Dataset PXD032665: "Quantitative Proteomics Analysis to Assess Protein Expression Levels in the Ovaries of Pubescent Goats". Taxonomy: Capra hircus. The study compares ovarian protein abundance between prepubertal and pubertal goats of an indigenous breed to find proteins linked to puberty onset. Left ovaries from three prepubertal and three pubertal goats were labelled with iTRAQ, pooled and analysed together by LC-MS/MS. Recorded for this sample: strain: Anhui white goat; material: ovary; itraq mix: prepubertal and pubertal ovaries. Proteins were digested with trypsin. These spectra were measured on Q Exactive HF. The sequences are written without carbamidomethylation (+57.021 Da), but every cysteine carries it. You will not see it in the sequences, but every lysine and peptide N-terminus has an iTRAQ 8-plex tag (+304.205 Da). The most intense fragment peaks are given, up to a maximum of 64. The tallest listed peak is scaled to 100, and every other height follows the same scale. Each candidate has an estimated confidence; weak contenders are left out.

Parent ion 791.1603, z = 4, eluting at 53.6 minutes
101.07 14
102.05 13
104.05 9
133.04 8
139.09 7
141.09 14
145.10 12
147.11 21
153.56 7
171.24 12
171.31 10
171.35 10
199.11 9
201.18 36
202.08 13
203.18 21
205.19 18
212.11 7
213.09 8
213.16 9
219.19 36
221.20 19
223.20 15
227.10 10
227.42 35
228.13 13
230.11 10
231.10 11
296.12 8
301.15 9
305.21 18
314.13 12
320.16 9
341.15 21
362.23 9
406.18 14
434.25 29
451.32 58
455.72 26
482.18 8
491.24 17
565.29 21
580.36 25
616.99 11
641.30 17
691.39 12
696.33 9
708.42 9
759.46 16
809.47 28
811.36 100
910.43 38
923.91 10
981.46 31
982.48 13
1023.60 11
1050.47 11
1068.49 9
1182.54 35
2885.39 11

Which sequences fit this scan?
#1 EMMDVASNVLVQGTETETLTQEK [almost certain, 99%]

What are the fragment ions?
101.07: imm. Q; 102.05: imm. E; 104.05: imm. M; 202.08: internal SN; 213.16: internal VL; 228.13: internal VQ; 230.11: internal TQ; 231.10: internal TE; 301.15: internal SNV; 434.25: b1; 451.32: y1; 565.29: b2; 580.36: y2; 691.39: y3-NH3; 696.33: b3; 708.42: y3; 809.47: y4; 811.36: b4; 910.43: b5; 981.46: b6; 1023.60: y6; 1050.47: b7-H2O; 1068.49: b7; 1182.54: b8

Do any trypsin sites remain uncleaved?
Zero missed sites.

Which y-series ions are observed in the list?
y1, y2, y3, y4 and y6.

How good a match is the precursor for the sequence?
The error is +0.9 ppm, given a calculated m/z of 791.1596.

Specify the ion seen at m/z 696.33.
The ion b3 accounts for m/z 696.33: the first 3 residues (EMM), charge 1+.